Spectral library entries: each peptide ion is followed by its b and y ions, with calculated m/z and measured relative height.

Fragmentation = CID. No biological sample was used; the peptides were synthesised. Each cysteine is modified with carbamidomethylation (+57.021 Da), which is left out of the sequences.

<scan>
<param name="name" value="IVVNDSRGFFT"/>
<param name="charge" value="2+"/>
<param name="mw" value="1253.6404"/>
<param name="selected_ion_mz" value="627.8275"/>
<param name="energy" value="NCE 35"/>
<peak_mz>213.160 267.134 312.228 414.202 421.230 426.271 471.224 472.217 494.764 521.751 541.298 568.298 571.285 714.357 784.431 829.384 841.453 943.427 988.521 1042.495 1135.589 1141.564</peak_mz>
<intensity>9 21 4 2 2 4 4 3 16 25 7 100 6 12 9 8 5 21 65 41 7 1</intensity>
<ann>"b2" "y2" "b3" "y3" "b8++" "b4" "y4" "y8++" "b9++" "y9++" "b5" "b10++" "y10++" "y6" "b7" "y7" "b8" "y8" "b9" "y9" "b10" "y10"</ann>
</scan>

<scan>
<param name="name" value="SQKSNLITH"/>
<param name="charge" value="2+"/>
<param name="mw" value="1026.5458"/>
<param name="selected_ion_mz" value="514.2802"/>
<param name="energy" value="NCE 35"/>
<peak_mz>156.077 216.098 242.150 257.124 299.171 329.680 342.687 344.193 370.208 386.222 406.735 431.225 436.745 470.764 483.293 545.268 597.336 658.352 684.367 771.436 812.462 872.484</peak_mz>
<intensity>88 41 8 51 3 4 5 12 27 8 57 23 12 19 100 8 21 29 96 49 81 85</intensity>
<ann>"y1" "b2" "y4++" "y2" "y5++" "b6++" "y6++" "b3" "y3" "b7++" "y7++" "b4" "b8++" "y8++" "y4" "b5" "y5" "b6" "y6" "b7" "y7" "b8"</ann>
</scan>

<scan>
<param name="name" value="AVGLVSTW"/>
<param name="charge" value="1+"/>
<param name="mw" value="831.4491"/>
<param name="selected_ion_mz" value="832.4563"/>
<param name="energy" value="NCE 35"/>
<peak_mz>306.145 341.218 393.177 440.287 492.245 527.319 605.329 628.366 662.351 761.419</peak_mz>
<intensity>5 44 6 100 20 27 7 63 26 2</intensity>
<ann>"y2" "b4" "y3" "b5" "y4" "b6" "y5" "b7" "y6" "y7"</ann>
</scan>

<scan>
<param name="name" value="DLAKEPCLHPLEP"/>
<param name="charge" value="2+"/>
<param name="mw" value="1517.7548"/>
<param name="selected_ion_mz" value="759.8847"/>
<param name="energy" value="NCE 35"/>
<peak_mz>300.155 428.250 455.250 532.763 557.293 592.309 610.311 637.832 645.829 702.371 705.393 927.460 962.476 1064.519 1091.519 1219.614 1274.656</peak_mz>
<intensity>1 2 7 2 9 2 4 8 6 100 2 5 16 22 6 1 3</intensity>
<ann>"b3" "b4" "y4" "b9++" "b5" "y5" "y10++" "b11++" "y11++" "y12++" "y6" "b8" "y8" "b9" "y9" "y10" "b11"</ann>
</scan>

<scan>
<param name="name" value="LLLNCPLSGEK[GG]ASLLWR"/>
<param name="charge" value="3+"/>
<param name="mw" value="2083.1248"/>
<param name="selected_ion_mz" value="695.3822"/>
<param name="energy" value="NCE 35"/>
<peak_mz>227.175 340.259 361.198 454.302 474.282 494.290 558.812 587.366 614.333 630.838 670.356 674.398 687.380 711.386 735.907 745.436 749.390 805.932 815.922 824.470 872.944 911.502 929.486 955.514 968.523 986.028 987.573 1097.566 1173.637 1260.670 1470.806</peak_mz>
<intensity>16 6 14 6 19 11 7 25 15 19 3 29 1 1 33 21 2 4 55 6 47 6 100 2 2 15 6 3 2 2 2</intensity>
<ann>"b2" "b3" "y2" "b4" "y3" "y7++" "y8++" "y4" "b5" "y10++" "b11++" "y5" "y11++" "b6" "y12++" "y6" "b13++" "b14++" "y13++" "b7" "y14++" "b8" "y15++" "b16++" "b9" "y16++" "y7" "b10" "y9" "y10" "y12"</ann>
</scan>

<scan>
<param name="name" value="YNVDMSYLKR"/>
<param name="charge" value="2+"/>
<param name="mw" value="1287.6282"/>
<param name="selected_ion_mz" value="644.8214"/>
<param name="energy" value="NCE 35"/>
<peak_mz>278.114 303.214 377.182 399.221 416.298 456.734 492.209 506.268 563.290 579.361 623.249 666.393 710.281 797.434 873.345 912.461 986.429 1011.529 1125.572</peak_mz>
<intensity>47 5 7 8 8 5 14 48 26 16 5 39 2 65 2 100 3 52 2</intensity>
<ann>"b2" "y2" "b3" "y6++" "y3" "y7++" "b4" "y8++" "y9++" "y4" "b5" "y5" "b6" "y6" "b7" "y7" "b8" "y8" "y9"</ann>
</scan>

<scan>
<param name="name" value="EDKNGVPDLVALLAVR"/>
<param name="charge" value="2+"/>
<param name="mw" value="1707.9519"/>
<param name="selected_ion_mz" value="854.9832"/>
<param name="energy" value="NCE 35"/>
<peak_mz>345.224 373.172 458.309 484.738 487.215 571.393 583.369 626.333 642.430 643.305 718.393 732.948 740.357 741.498 767.927 790.462 968.468 969.609 1066.662 1067.537 1165.730 1222.752 1336.795 1364.742</peak_mz>
<intensity>2 3 2 2 2 2 2 6 4 13 6 9 1 4 1 6 1 1 100 29 3 8 8 1</intensity>
<ann>"y3" "b3" "y4" "b9++" "b4" "y5" "y11++" "b12++" "y6" "b6" "b14++" "y14++" "b7" "y7" "b15++" "y15++" "b9" "y9" "y10" "b10" "y11" "y12" "y13" "b13"</ann>
</scan>

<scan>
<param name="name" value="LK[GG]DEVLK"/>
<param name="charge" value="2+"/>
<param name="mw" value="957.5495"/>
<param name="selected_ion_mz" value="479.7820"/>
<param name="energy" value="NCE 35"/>
<peak_mz>147.113 244.658 260.197 350.187 356.229 359.265 423.240 471.256 488.308 600.299 603.335 699.367 812.451 845.473</peak_mz>
<intensity>10 1 18 2 15 14 44 30 13 6 100 22 32 19</intensity>
<ann>"y1" "y4++" "y2" "b5++" "b2" "y3" "y6++" "b3" "y4" "b4" "y5" "b5" "b6" "y6"</ann>
</scan>

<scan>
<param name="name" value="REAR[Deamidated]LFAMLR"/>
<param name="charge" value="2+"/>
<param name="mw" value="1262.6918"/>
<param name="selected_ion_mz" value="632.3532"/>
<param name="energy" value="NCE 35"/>
<peak_mz>286.151 288.203 357.188 387.716 419.243 423.235 454.263 488.755 490.281 514.273 545.297 554.303 627.357 637.349 750.433 774.426 845.463 907.518 976.503 978.555 1089.587 1107.598</peak_mz>
<intensity>19 11 8 4 8 8 8 4 15 14 6 1 2 40 89 28 54 8 76 28 100 43</intensity>
<ann>"b2" "y2" "b3" "b6++" "y3" "b7++" "y7++" "b8++" "y4" "b4" "b9++" "y9++" "b5" "y5" "y6" "b6" "b7" "y7" "b8" "y8" "b9" "y9"</ann>
</scan>

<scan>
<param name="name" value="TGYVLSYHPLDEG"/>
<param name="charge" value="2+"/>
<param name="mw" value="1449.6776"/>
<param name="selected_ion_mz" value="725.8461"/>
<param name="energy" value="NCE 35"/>
<peak_mz>320.109 322.140 421.208 433.193 459.204 461.227 509.753 530.246 534.292 565.280 566.295 621.324 623.809 646.812 667.305 675.322 688.330 784.388 830.368 917.400 921.446 1030.484 1129.552 1131.583 1246.610 1292.616</peak_mz>
<intensity>4 24 20 1 2 1 7 22 30 2 2 10 12 14 24 3 31 5 27 100 20 72 25 10 10 3</intensity>
<ann>"y3" "b3" "b4" "y4" "y8++" "b8++" "b9++" "y5" "b5" "y10++" "b10++" "b6" "b11++" "y11++" "y6" "y12++" "b12++" "b7" "y7" "y8" "b8" "y9" "y10" "b10" "b11" "y11"</ann>
</scan>

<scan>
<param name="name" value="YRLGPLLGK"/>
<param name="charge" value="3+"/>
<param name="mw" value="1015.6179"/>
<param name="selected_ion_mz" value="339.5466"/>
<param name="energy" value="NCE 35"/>
<peak_mz>147.113 159.113 160.589 204.134 215.655 245.642 264.181 292.692 294.169 317.218 320.172 349.234 350.711 407.253 427.285 430.302 433.256 435.763 490.277 527.355 584.377 587.330 700.414</peak_mz>
<intensity>5 8 1 31 1 13 53 9 50 100 9 7 76 38 6 34 6 4 36 16 2 2 7</intensity>
<ann>"y1" "y3++" "b2++" "y2" "y4++" "b4++" "y5++" "y6++" "b5++" "y3" "b2" "y7++" "b6++" "b7++" "y8++" "y4" "b3" "b8++" "b4" "y5" "y6" "b5" "b6"</ann>
</scan>

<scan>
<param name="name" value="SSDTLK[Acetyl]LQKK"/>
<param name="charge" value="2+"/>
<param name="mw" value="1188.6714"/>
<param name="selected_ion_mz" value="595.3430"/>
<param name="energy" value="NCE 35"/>
<peak_mz>175.071 275.208 290.098 337.671 343.732 391.146 394.213 400.274 403.266 450.797 458.243 504.230 508.311 516.350 522.290 551.827 674.336 686.456 787.420 799.540 900.588 915.478 1015.615 1043.573</peak_mz>
<intensity>4 17 8 2 5 19 3 8 18 100 19 17 61 59 8 35 21 82 17 42 23 21 24 28</intensity>
<ann>"b2" "y2" "b3" "b6++" "y5++" "b4" "b7++" "y6++" "y3" "y7++" "b8++" "b5" "y8++" "y4" "b9++" "y9++" "b6" "y5" "b7" "y6" "y7" "b8" "y8" "b9"</ann>
</scan>

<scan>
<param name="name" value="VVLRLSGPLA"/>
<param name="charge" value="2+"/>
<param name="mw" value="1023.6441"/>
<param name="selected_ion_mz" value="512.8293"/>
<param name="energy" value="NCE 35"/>
<peak_mz>199.144 203.139 300.192 312.228 357.213 411.763 413.761 444.245 463.295 468.329 557.329 581.413 668.445 713.430 725.467 822.520 826.515 925.583 935.604</peak_mz>
<intensity>14 2 18 3 52 53 7 14 3 94 7 20 100 11 32 5 59 2 2</intensity>
<ann>"b2" "y2" "y3" "b3" "y4" "b8++" "y8++" "y5" "y9++" "b4" "y6" "b5" "b6" "y7" "b7" "b8" "y8" "y9" "b9"</ann>
</scan>